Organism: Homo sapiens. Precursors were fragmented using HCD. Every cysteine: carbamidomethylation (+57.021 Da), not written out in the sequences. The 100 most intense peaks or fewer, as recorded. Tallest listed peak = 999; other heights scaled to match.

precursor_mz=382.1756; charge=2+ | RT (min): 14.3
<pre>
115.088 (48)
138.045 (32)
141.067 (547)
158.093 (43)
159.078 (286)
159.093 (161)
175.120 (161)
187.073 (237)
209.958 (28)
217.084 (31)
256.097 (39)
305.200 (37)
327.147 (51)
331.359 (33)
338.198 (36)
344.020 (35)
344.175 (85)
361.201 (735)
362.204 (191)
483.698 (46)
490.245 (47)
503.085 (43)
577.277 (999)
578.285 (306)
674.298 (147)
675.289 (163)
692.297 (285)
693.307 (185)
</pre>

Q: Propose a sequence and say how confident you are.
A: ADSEWR [99%]

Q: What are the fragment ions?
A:
- 175.12: y1
- 361.20: y2
- 490.25: y3
- 577.28: y4
- 187.07: b2
- 158.09: y1-NH3
- 344.18: y2-NH3
- 674.30: y5-H2O
- 256.10: b3-H2O
- 159.08: a2
- 217.08: internal SE
- 159.09: W immonium
- 362.20: y2 13C
- 578.29: y4 13C

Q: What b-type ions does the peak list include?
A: b2.

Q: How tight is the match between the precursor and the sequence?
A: The calculated m/z comes out at 382.1721, for an error of +9.1 ppm.

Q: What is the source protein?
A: Eukaryotic translation initiation factor 3 subunit A (EIF3A, Q14152), residues 905 to 910; it is shared, with other genes numbering 1.